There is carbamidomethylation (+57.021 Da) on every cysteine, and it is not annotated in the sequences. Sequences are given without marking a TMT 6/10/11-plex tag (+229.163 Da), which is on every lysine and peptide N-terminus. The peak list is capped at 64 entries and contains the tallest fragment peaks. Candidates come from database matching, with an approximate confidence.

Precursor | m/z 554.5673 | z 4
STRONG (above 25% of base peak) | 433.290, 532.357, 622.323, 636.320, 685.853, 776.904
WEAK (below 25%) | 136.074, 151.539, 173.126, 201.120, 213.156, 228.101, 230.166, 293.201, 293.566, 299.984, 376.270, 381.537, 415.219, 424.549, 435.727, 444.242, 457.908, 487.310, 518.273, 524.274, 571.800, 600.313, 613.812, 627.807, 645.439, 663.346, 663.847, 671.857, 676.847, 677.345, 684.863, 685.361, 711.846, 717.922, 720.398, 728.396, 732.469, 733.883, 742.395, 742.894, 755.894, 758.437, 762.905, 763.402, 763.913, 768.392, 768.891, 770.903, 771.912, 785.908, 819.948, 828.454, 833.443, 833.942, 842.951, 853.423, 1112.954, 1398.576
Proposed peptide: TRRDEPTGEVLSLVGK - 0.99
Modified residues: only the fixed ones | Formula: C90[13C]8H169N25[15N]2O30 | Calculated mass: 2214.2738 Da | Mass error: -15.2 ppm | Bond coverage: 11 of 15 | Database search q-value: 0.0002 | From protein: U5 small nuclear ribonucleoprotein 200 kDa helicase (Snrnp200, Q6P4T2) | Protein positions: 31-46 | Organism: Mus musculus | Residues the ladder does not order: T1-R2, R3-D4, P6-G8
What each peak is:
173.126  internal LS-CO
201.120  internal LS
213.156  internal VL
230.166  tag ion
376.270  y1
381.537  b8^3+
424.549  b9^3+
433.290  y2
435.727  b5-NH3^2+
444.242  b5^2+
487.310  b2
524.274  b12^3+
532.357  y3
571.800  b8^2+
627.807  b9-NH3^2+
636.320  b9^2+
645.439  y4
676.847  b10-H2O^2+
677.345  b10-NH3^2+
685.853  b10^2+
732.469  y5
733.883  b11-NH3^2+
742.395  b11^2+
742.894  b11^2+ M+1
758.437  b4
776.904  b12-H2O^2+
785.908  b12^2+
833.443  b13-H2O^2+
833.942  b13-NH3^2+

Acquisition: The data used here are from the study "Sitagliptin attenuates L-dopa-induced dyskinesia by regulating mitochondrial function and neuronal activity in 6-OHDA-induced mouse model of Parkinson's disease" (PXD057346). The origin of the sample is Mus musculus. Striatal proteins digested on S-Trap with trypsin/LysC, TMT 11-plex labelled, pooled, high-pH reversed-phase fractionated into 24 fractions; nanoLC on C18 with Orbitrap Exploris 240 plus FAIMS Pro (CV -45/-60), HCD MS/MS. Recorded for this sample: run type: fraction series; material: striatum; mixed conditions: vehicle + L-dopa and sitagliptin + L-dopa; fraction: fraction 05. Protease for the digest: trypsin. These are HCD spectra acquired on Orbitrap Exploris 240.